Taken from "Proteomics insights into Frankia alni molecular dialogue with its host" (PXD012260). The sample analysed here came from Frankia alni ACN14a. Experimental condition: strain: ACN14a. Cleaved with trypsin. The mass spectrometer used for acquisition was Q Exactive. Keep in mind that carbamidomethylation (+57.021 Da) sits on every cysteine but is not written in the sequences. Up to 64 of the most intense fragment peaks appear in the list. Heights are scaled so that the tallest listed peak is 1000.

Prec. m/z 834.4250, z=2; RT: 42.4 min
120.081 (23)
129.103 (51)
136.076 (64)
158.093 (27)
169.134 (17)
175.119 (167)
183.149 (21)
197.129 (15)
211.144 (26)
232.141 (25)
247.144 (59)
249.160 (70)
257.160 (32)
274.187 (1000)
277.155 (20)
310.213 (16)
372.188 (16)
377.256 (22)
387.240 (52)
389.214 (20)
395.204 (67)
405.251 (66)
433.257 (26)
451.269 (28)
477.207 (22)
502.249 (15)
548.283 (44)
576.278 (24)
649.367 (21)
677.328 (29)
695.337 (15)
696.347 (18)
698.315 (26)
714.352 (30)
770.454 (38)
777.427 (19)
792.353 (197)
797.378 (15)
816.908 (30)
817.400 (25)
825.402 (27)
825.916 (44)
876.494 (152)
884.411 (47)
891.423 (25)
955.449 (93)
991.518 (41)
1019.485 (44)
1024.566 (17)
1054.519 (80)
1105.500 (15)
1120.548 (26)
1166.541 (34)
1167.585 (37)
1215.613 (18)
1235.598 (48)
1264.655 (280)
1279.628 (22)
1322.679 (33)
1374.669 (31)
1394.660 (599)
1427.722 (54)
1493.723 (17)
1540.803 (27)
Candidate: YIRDEDVQFIDVR
Estimated confidence: 99%
Elemental formula: C74H114N20O24
Calculated mass: 1666.8315 Da
Backbone bonds with an ion: 11 of 12
Measured neutral mass: 1666.835 Da
Order not shown by the fragments: Y1-I2
Matched peaks:
y1	175.119
y2	274.187
y3	389.214
y5	649.367
y6	777.427
y7	876.494
y8	991.518
y9	1120.548
y10	1235.598
y11(2+)	696.347
b2	277.155
b3	433.257
b4	548.283
b5	677.328
b6	792.353
b7	891.423
b8	1019.485
b9	1166.541
b10	1279.628
b11	1394.660
b12	1493.723
y1-NH3	158.093
y2-NH3	257.160
y3-NH3	372.188
y11-NH3	1374.669
a2	249.160
precursor-NH3(2+)	825.916
immonium F	120.081
immonium Y	136.076